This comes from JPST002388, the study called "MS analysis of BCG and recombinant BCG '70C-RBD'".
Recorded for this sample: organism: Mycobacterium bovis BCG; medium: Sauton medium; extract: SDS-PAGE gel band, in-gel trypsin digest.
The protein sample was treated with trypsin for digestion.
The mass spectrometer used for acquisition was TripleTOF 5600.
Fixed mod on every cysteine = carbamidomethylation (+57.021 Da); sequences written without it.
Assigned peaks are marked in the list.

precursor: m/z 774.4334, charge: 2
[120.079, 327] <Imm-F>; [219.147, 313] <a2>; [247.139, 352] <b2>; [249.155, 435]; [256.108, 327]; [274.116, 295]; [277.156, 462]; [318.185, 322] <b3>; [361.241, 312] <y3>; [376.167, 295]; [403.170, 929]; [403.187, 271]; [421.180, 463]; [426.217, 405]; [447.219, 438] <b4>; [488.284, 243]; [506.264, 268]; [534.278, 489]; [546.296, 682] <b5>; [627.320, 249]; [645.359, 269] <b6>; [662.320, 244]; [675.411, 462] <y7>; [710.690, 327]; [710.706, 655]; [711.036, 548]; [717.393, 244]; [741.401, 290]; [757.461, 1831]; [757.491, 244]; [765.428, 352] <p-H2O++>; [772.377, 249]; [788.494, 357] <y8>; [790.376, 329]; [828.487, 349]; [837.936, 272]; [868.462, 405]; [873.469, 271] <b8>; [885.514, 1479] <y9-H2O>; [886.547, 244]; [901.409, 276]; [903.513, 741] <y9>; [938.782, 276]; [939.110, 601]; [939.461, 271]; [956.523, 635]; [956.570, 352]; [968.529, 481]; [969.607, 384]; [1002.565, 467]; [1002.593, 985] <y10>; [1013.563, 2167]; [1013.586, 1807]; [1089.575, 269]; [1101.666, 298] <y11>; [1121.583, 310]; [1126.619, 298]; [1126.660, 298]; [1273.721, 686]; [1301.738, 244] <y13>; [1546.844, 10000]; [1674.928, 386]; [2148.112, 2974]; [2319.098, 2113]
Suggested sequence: VFAEVVDISGAVLTK
Match confidence: secure, 99%
PTMs: none
Chemical formula: C71H118N16O22
Error: -5.4 ppm
Cleavages seen: 8 of 14
Residues whose order the peaks leave open: V1-F2, S9-V12, L13-K15